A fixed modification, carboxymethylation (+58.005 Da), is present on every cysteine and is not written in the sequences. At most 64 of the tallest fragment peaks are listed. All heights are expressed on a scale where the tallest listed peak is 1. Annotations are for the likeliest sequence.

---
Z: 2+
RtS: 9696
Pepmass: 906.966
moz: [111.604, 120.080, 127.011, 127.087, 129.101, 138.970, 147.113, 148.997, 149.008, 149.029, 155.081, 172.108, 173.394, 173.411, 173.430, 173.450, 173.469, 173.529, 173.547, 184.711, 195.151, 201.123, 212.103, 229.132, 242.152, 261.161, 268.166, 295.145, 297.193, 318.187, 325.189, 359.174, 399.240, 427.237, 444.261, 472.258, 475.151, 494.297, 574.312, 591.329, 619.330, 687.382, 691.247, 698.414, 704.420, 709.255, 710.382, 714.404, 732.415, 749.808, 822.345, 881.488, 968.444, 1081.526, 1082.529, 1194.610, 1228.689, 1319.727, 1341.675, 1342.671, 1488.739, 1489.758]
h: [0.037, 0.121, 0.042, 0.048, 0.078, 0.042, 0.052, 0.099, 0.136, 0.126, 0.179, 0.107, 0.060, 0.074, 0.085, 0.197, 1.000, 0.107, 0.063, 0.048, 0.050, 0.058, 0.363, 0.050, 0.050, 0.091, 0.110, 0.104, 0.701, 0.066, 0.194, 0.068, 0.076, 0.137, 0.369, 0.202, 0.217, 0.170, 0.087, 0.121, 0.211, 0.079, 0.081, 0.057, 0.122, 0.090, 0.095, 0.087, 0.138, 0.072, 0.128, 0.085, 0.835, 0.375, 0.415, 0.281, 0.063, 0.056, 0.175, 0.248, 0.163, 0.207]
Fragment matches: 147.11 y1 +K, 494.30 y4 +SFI, 710.38 y6 +TD, 968.44 y8 +PC, 1081.53 y9 +L, 1194.61 y10 +I, 1341.68 y11 +F, 1488.74 y12 +F, 155.08 b2 +GP, 212.10 b3 +G, 325.19 b4 +L, 472.26 b5 +F, 619.33 b6 +F, 732.42 b7 +I, 129.10 y1-H2O, 714.40 b7-H2O, 127.09 a2, 297.19 a4, 444.26 a5, 591.33 a6, 268.17 int PGL, 475.15 int PCTD, 709.26 int PCTDSF, 120.08 imm(F), 1082.53 y9 isotope, 1342.67 y11 isotope
Peptide: GPGLFFILPCTDSFIK
Probability correct: 99%
PTMs: only the fixed ones
Monoisotopic mass: 1811.9168 Da
Backbone bonds with an ion: 10 of 15
Source protein: Stomatin (STOM, P27105)
Protein's organism: Homo sapiens
Stretches of unproven order: G1-P2, P9-C10, T11-D12, S13-I15

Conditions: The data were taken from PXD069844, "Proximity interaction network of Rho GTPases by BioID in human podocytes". Material from Homo sapiens was analysed. Experimental condition: material: immortalized podocytes, streptavidin pulldown. Enzymatic digestion was performed using trypsin. Analysis was carried out on Orbitrap Fusion.